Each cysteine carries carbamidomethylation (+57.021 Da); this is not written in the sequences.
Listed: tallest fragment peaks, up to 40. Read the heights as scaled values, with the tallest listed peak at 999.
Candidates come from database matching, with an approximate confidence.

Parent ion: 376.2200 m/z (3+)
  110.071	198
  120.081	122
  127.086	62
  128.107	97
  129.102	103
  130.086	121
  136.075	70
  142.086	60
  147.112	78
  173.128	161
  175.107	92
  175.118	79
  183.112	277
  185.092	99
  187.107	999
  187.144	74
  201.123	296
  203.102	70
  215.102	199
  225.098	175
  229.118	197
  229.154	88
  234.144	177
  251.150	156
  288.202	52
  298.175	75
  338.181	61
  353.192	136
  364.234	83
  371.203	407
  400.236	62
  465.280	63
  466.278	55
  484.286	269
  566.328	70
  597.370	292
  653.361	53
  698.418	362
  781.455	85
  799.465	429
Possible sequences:
#1 LDVTTLLHSK - near certain
Modifications: none; Formula: C50H87N13O16; Precursor error: -1.1 ppm; Bond coverage: 8 of 9; Order taken from the database: L1-D2
Identified fragments: H immonium at 110.071, y1-H2O at 129.102, y1-NH3 at 130.086, y1 at 147.112, int(TT-CO) at 175.107, int(TT-H2O) at 185.092, int(DV-CO) at 187.107, a2 at 201.123, int(TT) at 203.102, int(DV) at 215.102, int(HS) at 225.098, b2 at 229.118, y2 at 234.144, int(LH) at 251.150, int(LHS) at 338.181, y3-H2O at 353.192, int(LLH) at 364.234, y3 at 371.203, y7++ at 400.236, int(TLLH) at 465.280, y4-H2O at 466.278, y4 at 484.286, y5 at 597.370, y6 at 698.418, y7-H2O at 781.455, y7 at 799.465

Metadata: Sample conditions: organism: microbial mat metagenome (Epsilon- and Gammaproteobacteria); material: filamentous microbial biofilm; setting: shallow-water marine gas vent, about 3 m depth; extract: total protein, Laemmli buffer and urea, in-gel trypsin digest; method: label-free nanoLC-MS/MS, C18, Q Exactive HF, data-dependent acquisition. Digested with trypsin.